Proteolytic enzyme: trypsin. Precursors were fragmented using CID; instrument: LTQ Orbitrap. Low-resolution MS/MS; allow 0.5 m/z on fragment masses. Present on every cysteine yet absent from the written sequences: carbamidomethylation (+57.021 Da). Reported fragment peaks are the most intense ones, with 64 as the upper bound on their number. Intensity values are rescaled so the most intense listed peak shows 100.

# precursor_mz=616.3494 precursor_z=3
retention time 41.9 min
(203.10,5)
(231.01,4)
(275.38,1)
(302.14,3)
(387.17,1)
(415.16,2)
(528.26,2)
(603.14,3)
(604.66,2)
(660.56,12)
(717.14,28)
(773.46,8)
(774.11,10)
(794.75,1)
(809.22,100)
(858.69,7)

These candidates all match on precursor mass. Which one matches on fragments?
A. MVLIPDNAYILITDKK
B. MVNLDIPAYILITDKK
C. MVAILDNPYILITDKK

C, peptide MVAILDNPYILITDKK.

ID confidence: 0.99
Peak identities:
a(2) 203.10
b(2) 231.01
b(3) 302.14
b(4) 415.16
b(5) 528.26
y(10)²⁺ 603.14
y(11)²⁺ 660.56
y(12)²⁺ 717.14
y(13)²⁺ 773.46
y(14)²⁺ 809.22
y(15)²⁺ 858.69